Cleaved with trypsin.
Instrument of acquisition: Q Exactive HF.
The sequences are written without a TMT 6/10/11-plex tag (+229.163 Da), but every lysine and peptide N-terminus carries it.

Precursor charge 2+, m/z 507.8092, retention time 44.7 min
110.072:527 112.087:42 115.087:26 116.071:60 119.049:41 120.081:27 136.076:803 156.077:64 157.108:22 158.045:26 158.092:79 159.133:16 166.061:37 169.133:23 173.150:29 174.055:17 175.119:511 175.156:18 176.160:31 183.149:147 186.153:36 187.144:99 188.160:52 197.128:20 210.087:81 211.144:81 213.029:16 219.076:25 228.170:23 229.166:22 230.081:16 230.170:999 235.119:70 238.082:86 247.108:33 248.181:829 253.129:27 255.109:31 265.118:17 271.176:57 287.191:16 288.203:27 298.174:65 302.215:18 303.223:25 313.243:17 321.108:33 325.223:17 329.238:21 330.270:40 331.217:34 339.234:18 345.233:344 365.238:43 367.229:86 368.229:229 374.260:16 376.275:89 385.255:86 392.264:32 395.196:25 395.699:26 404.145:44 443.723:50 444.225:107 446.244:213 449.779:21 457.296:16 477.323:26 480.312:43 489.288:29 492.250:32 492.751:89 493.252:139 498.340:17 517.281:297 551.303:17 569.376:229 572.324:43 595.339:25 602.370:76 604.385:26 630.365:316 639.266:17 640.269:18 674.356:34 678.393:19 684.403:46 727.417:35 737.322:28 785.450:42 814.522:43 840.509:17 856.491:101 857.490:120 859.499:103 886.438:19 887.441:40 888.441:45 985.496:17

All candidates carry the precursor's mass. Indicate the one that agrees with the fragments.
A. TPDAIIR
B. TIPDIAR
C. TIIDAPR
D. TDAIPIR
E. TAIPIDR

TDAIPIR (D).

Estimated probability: 99%
Fragment ions:
imm R-NH3: 112.087
y(1)-H2O: 157.108
y(1)-NH3: 158.092
y(1): 175.119
whole tag: 230.170
y(2)-NH3: 271.176
y(2): 288.203
a(1): 303.223
b(1): 331.217
y(3)-NH3: 368.229
y(3): 385.255
b(2): 446.244
a(3): 489.288
y(4): 498.340
b(3): 517.281
y(5): 569.376
a(4): 602.370
b(4): 630.365
y(6): 684.403
b(5): 727.417
b(6): 840.509